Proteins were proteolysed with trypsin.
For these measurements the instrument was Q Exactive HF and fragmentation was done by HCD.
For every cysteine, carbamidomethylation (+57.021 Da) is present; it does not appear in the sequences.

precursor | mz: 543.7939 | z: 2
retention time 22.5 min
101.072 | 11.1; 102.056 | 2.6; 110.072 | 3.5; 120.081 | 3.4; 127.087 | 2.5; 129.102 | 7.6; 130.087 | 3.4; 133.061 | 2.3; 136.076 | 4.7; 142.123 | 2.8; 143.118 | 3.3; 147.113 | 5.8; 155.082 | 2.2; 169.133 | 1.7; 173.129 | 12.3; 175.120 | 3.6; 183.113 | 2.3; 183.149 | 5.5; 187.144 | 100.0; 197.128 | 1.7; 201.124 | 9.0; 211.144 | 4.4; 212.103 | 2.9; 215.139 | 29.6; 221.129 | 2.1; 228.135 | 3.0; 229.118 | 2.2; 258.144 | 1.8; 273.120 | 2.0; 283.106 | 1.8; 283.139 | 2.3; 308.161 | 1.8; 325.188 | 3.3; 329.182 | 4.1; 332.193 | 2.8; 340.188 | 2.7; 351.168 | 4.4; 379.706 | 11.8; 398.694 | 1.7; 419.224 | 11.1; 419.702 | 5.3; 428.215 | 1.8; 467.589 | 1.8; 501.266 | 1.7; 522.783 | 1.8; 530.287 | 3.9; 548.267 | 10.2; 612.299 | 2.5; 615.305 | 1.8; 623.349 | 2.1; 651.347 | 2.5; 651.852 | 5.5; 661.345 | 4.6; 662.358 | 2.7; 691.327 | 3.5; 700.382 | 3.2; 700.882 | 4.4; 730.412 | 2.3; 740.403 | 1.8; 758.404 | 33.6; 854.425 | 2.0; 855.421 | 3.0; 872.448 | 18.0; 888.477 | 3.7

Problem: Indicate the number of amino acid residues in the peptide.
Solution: The peptide is 10 residues long.

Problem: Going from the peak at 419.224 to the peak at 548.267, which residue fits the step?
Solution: A gap of 129.043 fits glutamate (E), residue mass 129.043.

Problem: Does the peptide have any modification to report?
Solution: No modifications to list.

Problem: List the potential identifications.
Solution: TLNPLESGQK [secure]

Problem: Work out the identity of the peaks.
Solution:
m/z 101.07: imm Q
m/z 102.06: imm E
m/z 129.10: y1-H2O
m/z 130.09: y1-NH3
m/z 147.11: y1
m/z 183.15: PL-CO internal
m/z 187.14: a2
m/z 197.13: b2-H2O
m/z 211.14: PL internal
m/z 212.10: NP internal
m/z 215.14: b2
m/z 228.14: LN internal
m/z 258.14: y2-NH3
m/z 273.12: SGQ internal
m/z 325.19: LNP internal
m/z 329.18: b3
m/z 332.19: y3
m/z 340.19: PLE internal
m/z 379.71: y7²⁺
m/z 419.22: y4
m/z 428.22: y8-NH3²⁺
m/z 548.27: y5
m/z 612.30: PLESGQ internal
m/z 661.35: y6
m/z 758.40: y7
m/z 855.42: y8-NH3
m/z 872.45: y8